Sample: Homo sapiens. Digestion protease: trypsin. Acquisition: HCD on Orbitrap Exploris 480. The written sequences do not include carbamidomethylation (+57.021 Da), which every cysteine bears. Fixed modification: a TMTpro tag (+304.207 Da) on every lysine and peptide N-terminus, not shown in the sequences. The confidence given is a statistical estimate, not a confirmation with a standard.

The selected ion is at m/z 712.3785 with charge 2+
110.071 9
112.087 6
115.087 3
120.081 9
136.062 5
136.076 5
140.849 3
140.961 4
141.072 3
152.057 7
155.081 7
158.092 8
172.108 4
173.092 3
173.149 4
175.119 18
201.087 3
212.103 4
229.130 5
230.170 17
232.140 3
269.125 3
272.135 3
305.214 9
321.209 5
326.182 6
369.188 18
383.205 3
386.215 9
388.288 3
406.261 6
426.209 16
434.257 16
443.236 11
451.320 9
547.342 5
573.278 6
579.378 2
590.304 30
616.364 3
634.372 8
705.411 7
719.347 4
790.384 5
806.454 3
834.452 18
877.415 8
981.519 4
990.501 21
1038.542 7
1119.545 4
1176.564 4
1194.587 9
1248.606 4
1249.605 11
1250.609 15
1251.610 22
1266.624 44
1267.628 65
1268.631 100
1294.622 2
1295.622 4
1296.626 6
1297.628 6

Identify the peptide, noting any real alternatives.
ELSAEFGPGGR [0.99]

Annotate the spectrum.
immonium R-NH3	112.087
immonium F	120.081
y1-NH3	158.092
y1	175.119
int(GPG)	212.103
y2	232.140
int(GPGG)	269.125
y3-NH3	272.135
whole tag	305.214
y4-NH3	369.188
y4	386.215
a1	406.261
y5-NH3	426.209
b1	434.257
y5	443.236
b2	547.342
y6-NH3	573.278
y6	590.304
b3-H2O	616.364
b3	634.372
b4	705.411
y7	719.347
y8	790.384
a5	806.454
b5	834.452
y9	877.415
b6	981.519
y10	990.501
b7	1038.542

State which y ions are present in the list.
y1, y2, y4, y5, y6, y7, y8, y9 and y10.

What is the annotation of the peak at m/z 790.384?
The identity of the m/z 790.384 peak is y8: the last 8 residues (AEFGPGGR), charge 1+.

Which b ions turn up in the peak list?
b1, b2, b3, b4, b5, b6 and b7.